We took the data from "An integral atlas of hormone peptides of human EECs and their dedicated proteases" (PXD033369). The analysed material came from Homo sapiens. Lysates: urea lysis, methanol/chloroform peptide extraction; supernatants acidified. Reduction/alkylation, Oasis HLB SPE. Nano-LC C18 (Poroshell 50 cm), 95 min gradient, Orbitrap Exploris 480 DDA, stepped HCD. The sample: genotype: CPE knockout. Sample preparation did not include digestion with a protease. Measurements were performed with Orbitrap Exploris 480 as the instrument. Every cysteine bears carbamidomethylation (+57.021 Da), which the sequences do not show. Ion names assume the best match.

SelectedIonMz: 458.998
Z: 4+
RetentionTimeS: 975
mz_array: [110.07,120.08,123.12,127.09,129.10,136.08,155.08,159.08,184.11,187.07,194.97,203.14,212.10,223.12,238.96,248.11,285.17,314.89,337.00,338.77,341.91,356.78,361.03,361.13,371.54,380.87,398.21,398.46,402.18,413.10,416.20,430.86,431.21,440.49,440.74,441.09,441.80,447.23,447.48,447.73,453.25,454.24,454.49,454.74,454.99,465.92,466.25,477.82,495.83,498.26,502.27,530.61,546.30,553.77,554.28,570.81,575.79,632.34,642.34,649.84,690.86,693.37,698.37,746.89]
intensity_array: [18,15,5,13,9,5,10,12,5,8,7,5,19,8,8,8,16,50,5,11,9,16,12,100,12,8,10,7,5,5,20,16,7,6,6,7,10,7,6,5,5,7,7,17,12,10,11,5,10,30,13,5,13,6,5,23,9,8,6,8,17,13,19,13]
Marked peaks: 110.07 [imm(H)]; 120.08 [imm(F)]; 285.17 [b2]; 380.87 [b10^3]; 447.23 [y4]; 453.25 [b4]; 454.74 [precursor-17^4]; 454.99 [precursor-17^4 isotope]; 502.27 [b9^2]; 546.30 [y5]; 570.81 [b10^2]; 642.34 [y11^2]; 690.86 [y12^2]; 693.37 [y6]
Peptide call: RQPAPPREAHFVRTNG
Conf.: 90%
Close rivals: n/a
Elemental formula: C79H125N29O22
Monoisotopic mass: 1831.9554 Da
Share of listed intensity explained: 23%
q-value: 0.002
Residues whose order the peaks leave open: R1-Q2, P3-A4, P6-A9, R13-G16